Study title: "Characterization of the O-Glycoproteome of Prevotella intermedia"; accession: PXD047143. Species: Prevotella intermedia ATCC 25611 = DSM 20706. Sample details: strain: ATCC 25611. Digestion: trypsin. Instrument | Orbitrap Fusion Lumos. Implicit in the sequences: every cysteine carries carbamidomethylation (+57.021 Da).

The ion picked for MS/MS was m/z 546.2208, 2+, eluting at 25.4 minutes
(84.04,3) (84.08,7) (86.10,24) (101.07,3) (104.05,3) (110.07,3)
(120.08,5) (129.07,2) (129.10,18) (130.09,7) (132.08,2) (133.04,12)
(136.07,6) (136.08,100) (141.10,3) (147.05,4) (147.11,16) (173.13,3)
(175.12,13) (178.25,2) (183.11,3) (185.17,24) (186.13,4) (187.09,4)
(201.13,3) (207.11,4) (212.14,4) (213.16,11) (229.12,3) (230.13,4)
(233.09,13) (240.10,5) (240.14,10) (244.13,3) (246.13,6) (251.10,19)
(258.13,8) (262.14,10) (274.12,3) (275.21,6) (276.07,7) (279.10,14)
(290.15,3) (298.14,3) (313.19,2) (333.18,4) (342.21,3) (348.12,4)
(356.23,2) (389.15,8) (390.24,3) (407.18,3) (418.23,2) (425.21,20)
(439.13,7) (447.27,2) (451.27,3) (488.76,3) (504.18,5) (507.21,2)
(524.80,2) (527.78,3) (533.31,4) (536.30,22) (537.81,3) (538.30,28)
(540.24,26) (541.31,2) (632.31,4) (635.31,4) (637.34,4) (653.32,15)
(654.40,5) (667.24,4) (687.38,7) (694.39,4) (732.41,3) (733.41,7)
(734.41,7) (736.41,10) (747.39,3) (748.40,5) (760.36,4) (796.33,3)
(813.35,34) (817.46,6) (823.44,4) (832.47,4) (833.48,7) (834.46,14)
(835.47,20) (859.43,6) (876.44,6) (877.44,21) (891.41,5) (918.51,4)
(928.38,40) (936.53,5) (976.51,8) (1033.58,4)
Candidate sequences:
1. YDCIDYDK | 0.99
Elemental formula: C47H66N10O18S
Calculated mass: 1090.4277 Da
Matched intensity: 50%
Backbone bonds with an ion: 7 of 7
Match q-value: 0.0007
Source protein: Na(+)-translocating NADH-quinone reductase subunit F (nqrF, A0A2A6EE71)
Position in protein: 174-181
Precursor neutral mass: 1090.427 Da
Order not shown by the fragments: none
Annotated peaks: 136.08 -> imm Y | 928.38 -> y7 | 813.35 -> y6 | 540.24 -> y4 | 86.10 -> imm L/I | 425.21 -> y3 | 251.10 -> a2 | 129.10 -> y1-H2O | 147.11 -> y1 | 653.32 -> y5 | 279.10 -> b2 | 133.04 -> imm C(cam) | 262.14 -> y2 | 389.15 -> internal DCI | 276.07 -> internal DC | 84.08 -> imm K-NH3 | 130.09 -> y1-NH3 | 439.13 -> b3 | 246.13 -> internal CI-CO | 504.18 -> internal DCID | 635.31 -> y5-H2O | 667.24 -> b5 | 229.12 -> internal ID | 274.12 -> internal CI | 407.18 -> y6(2+) | 201.13 -> internal ID-CO | 244.13 -> y2-H2O | 796.33 -> y6-NH3 | 507.21 -> internal IDYD
Looks chimeric with: RLEAALYTR (2+, m/z 546.81): 175.12 -> y1 | 541.31 -> b5 | 654.40 -> b6 | 694.39 -> y6 | 817.46 -> b7 | 823.44 -> y7 | 918.51 -> b8 | 936.53 -> y8